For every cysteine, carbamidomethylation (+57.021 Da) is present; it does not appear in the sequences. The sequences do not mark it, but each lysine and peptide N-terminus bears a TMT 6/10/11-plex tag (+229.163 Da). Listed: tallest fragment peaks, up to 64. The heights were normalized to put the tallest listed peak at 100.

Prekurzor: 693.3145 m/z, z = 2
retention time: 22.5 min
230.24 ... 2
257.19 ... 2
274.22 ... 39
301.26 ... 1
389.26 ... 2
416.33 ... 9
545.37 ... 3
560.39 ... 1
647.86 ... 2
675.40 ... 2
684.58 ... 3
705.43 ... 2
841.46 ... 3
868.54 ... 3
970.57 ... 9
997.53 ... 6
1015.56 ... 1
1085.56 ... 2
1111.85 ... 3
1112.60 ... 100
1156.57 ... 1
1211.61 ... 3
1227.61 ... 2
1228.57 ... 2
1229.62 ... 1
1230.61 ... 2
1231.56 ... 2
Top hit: ADQ[Deamidated]CYEDVR (confidence 99%)
Theoretical neutral mass: 1384.6132 Da | Mass error: +0.9 ppm | Intensity explained: 88% | Backbone bonds with an ion: 8 of 8 | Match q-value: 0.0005 | Protein match: Coronin-1A (CORO1A, P31146) | Protein's organism: Homo sapiens | Observed mass: 1384.614 Da | Order not shown by the fragments: none
Marked peaks:
230.24 ... 2 ?
257.19 ... 2 ?
274.22 ... 39 y2
301.26 ... 1 ?
389.26 ... 2 y3
416.33 ... 9 b2
545.37 ... 3 b3
560.39 ... 1 ?
647.86 ... 2 ?
675.40 ... 2 ?
684.58 ... 3 p-H2O++
705.43 ... 2 b4
841.46 ... 3 y6
868.54 ... 3 b5
970.57 ... 9 y7
997.53 ... 6 b6
1015.56 ... 1 ?
1085.56 ... 2 y8
1111.85 ... 3 ?
1112.60 ... 100 b7
1156.57 ... 1 ?
1211.61 ... 3 b8
1227.61 ... 2 ?
1228.57 ... 2 ?
1229.62 ... 1 ?
1230.61 ... 2 ?
1231.56 ... 2 ?

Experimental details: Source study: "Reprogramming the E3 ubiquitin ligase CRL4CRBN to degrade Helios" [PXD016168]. Sample source (organism): Homo sapiens. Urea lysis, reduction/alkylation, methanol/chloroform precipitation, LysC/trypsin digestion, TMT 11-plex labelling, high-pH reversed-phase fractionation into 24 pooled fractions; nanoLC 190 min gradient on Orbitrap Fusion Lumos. Experimental condition: run type: fraction series; strain: Jurkat; material: cells; health: T-cell acute lymphoblastic leukemia cell line; time: 4 hours; tmt channels: vehicle (DMSO) x3, ALV1 1 µM, ALV2 1 µM; fraction: 13. Proteins were subjected to digestion with trypsin. How were the spectra acquired? On Orbitrap Fusion Lumos, using CID. Low-resolution MS/MS; allow 0.5 m/z on fragment masses.